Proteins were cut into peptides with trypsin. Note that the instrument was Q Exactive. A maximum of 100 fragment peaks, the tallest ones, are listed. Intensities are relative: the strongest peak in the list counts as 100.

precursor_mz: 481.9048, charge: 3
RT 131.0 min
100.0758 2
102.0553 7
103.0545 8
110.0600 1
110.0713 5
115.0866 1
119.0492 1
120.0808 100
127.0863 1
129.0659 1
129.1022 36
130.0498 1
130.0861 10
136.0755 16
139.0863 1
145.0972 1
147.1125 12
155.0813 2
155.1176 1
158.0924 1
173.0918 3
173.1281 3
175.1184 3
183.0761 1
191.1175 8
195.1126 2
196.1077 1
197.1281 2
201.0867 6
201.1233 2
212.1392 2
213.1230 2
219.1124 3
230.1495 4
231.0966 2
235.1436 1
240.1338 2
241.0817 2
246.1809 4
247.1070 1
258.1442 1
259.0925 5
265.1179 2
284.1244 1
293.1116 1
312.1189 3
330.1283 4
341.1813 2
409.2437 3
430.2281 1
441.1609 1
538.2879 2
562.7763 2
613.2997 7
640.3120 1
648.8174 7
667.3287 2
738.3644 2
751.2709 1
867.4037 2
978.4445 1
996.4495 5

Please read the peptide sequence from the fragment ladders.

Taking the precursor at m/z 481.9048 with its charge of 3+, we get a neutral mass of 1442.693 Da.

Series: y; read from: C-terminus; start: water plus a proton (19.018):
y1 147.1125: +128.0947 = K
y2 246.1809: +99.0684 = V
y3 409.2437: +163.0628 = Y
y4 538.2879: +129.0442 = E
y5 667.3287: +129.0408 = E
y6 738.3644: +71.0357 = A
y7 867.4037: +129.0393 = E
y8 996.4495: +129.0458 = E
Last y ion to MH+: 447.25 = an unread stretch

Putting the steps together: <447.25>EEAEEYVK. This is not a full sequence.

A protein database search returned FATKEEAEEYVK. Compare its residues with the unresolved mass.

- FATK: calculated 447.248, observed 447.25
Total: 1442.693 Da calculated, 1442.693 Da from the precursor.

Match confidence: 99%
Peak identities:
147.11  y1
246.18  y2
409.24  y3
538.29  y4
667.33  y5
738.36  y6
867.40  y7
996.45  y8
562.78  y9 2+
613.30  y10 2+
648.82  y11 2+
219.11  b2
129.10  y1-H2O
130.09  y1-NH3
978.44  y8-H2O
191.12  a2
145.10  internal AT-CO
155.08  internal AT-H2O
173.09  internal AT
183.08  internal EA-H2O
201.09  internal EA
212.14  internal TK-H2O
230.15  internal TK
231.10  internal EE-CO
240.13  internal KE-H2O
241.08  internal EE-H2O
258.14  internal KE
259.09  internal EE
265.12  internal EY-CO
293.11  internal EY
312.12  internal EEA-H2O
330.13  internal EEA
430.23  internal ATKE
102.06  Imm-E
120.08  Imm-F
136.08  Imm-Y